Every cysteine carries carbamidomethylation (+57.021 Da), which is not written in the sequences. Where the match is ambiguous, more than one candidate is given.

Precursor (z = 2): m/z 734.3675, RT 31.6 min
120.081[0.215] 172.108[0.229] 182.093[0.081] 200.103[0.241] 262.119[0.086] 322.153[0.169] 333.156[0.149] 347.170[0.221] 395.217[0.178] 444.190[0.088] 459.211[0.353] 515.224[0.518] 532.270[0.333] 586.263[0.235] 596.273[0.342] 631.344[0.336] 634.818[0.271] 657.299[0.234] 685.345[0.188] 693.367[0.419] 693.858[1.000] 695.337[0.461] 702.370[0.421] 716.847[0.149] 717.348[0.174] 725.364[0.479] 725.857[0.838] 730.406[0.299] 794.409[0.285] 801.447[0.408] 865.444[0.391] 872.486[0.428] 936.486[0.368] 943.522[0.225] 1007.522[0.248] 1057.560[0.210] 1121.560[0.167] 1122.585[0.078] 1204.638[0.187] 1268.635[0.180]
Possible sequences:
1. QAFNAAAVVHHM[Oxidation]R, 0.99
Monoisotopic mass: 1466.7201 Da; Explained intensity: 83%; Bonds covered: 10 of 12; Protein's organism: Homo sapiens; Stretches of unproven order: Q1-A2, M12-R13
Peak identities: 120.081 imm. F | 172.108 a2 | 182.093 b2-H2O | 200.103 b2 | 262.119 internal-FN | 322.153 y2 | 333.156 internal-AFN | 347.170 b3 | 395.217 y3-CH4SO | 444.190 b4-NH3 | 459.211 y3 | 515.224 b5-NH3 | 532.270 y4-CH4SO | 586.263 b6-NH3 | 596.273 y4 | 631.344 y5-CH4SO | 634.818 y11++ | 657.299 b7-NH3 | 695.337 y5 | 702.370 p-CH4SO++ | 725.364 p-H2O++ | 725.857 p-NH3++ | 730.406 y6-CH4SO | 794.409 y6 | 801.447 y7-CH4SO | 865.444 y7 | 872.486 y8-CH4SO | 936.486 y8 | 943.522 y9-CH4SO | 1007.522 y9 | 1057.560 y10-CH4SO | 1121.560 y10 | 1204.638 y11-CH4SO | 1268.635 y11

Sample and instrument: The sample analysed here came from Homo sapiens. Peptides were generated by digestion with trypsin. Fragmented using HCD.